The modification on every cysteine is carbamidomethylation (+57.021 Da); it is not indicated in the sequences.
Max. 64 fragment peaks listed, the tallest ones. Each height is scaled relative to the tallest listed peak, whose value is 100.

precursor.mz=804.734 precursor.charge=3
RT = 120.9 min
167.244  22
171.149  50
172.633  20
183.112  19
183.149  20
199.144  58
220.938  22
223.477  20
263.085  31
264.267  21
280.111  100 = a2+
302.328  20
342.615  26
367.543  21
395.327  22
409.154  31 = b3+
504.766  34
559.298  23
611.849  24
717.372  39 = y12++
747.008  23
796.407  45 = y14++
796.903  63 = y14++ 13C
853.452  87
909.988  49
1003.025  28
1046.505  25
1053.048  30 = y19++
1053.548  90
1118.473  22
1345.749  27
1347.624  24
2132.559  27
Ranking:
1) CFTDALLSAPLTDSSPYELRR, probability 60%
Measured neutral mass: 2411.180 Da

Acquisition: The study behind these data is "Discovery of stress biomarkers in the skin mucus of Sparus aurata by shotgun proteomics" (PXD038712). Taxon: Sparus aurata. Recorded for this sample: material: skin mucus; treatment: hypoxia. The peptides come from proteins digested with trypsin. These spectra were measured on Q Exactive.